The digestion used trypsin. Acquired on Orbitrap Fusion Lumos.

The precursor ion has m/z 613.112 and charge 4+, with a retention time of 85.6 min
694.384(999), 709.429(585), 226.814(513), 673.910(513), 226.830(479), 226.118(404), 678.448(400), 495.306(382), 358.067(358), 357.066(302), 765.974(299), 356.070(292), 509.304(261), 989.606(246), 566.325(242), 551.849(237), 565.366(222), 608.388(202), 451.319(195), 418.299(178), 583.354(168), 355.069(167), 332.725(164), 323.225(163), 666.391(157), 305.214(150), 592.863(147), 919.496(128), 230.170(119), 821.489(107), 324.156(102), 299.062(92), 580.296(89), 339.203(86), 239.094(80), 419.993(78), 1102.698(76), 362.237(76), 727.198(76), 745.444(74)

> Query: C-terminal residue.
Residue: lysine (K).

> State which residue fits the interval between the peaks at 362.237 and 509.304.
The gap comes to 147.067. The residue that fits is phenylalanine (F), residue mass 147.068.

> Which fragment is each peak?
ion	m/z
y1	451.319
y3++	332.725
y6	989.606
y6++	495.306
y7	1102.698
y7++	551.849
y8++	608.388
y9++	673.910
y10++	709.429
y11++	765.974
b1	362.237
b2	509.304
b3	566.325
b4	694.384
b6	919.496
y12-NH3++	821.489
a4	666.391
internal-QP	226.118
internal-PQL	339.203
intact tag	305.214

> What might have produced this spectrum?
* [TMTpro]-GFGQPQLAMILPLDGRK[TMTpro] - very high, 99%